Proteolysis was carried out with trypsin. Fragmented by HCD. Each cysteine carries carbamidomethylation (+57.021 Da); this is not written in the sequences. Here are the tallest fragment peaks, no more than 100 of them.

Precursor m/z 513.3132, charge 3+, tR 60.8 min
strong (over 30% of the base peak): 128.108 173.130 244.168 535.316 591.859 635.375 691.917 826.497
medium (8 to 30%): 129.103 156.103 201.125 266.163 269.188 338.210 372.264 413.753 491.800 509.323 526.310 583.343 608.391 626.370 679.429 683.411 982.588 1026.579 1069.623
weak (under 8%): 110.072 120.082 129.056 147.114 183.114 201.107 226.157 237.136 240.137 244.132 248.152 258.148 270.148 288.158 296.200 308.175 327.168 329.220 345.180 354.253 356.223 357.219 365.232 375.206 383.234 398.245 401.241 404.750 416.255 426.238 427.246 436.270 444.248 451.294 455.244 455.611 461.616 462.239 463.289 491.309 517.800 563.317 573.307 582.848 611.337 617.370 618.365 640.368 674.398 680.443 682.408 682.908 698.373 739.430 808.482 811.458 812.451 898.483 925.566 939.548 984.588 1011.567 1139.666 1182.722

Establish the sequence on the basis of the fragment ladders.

Taking the precursor at m/z 513.3132 with its charge of 3+, we get a neutral mass of 1536.918 Da.

In the y series, reading runs from the C-terminus and begins at water plus a proton (19.018):
y1 147.114: +128.096 = K
y2 244.168: +97.054 = P
y3 372.264: +128.096 = K
y4 509.323: +137.059 = H
y5 608.391: +99.068 = V
y6 679.429: +71.038 = A
y7 826.497: +147.068 = F
y8 925.566: +99.069 = V
y9 982.588: +57.022 = G
y10 1069.623: +87.035 = S
Difference between MH+ and the last y ion: 468.30 = residues not identified by this step

b-ion ladder, read starting at the N-terminus, from a single proton (1.007):
b1 156.103: +155.096 = L/I with the terminal +42.01
b2 269.188: +113.085 = L/I
b3 356.223: +87.035 = S

Given the precursor mass, the b ion at 356.223 and the y ion at 1069.623 break bonds that are 113.09 apart: L/I

The matched peptide reads [+42.0106]-LLSLSGVFAVHKPK and has a calculated mass of 1536.903 Da. Note that the steps do not separate L from I.

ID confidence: 99%
Assigned peaks: immonium H (110.072), immonium F (120.082), a1 (128.108), y1-H2O (129.103), y1 (147.114), b1 (156.103), int(LS-CO) (173.130), int(LS-H2O) (183.114), int(LS) (201.125), y2-H2O (226.157), int(VH) (237.136), int(LSG-H2O) (240.137), int(SGV) (244.132), y2 (244.168), int(LSG) (258.148), int(HK) (266.163), b2 (269.188), int(SLS-H2O) (270.148), int(SLS) (288.158), int(AVH) (308.175), b3-H2O (338.210), int(SLSG) (345.180), y3-H2O (354.253), b3 (356.223), int(LSGV) (357.219), int(VHK) (365.232), y3 (372.264), int(GVFA) (375.206), int(LSLS) (401.241), y7^2 (413.753), int(AVHK) (436.270), b4-H2O (451.294), int(FAVH) (455.244), y13^3 (461.616), y8^2 (463.289), y9^2 (491.800), y4 (509.323), y10-H2O^2 (526.310), y10^2 (535.316), y11-H2O^2 (582.848), y11-NH3^2 (583.343), y11^2 (591.859), y5 (608.391), y12-H2O^2 (626.370), y12^2 (635.375), y6 (679.429), y13-H2O^2 (682.908), y13-NH3^2 (683.411), y13^2 (691.917), y7 (826.497), y8 (925.566), y9 (982.588), y10 (1069.623)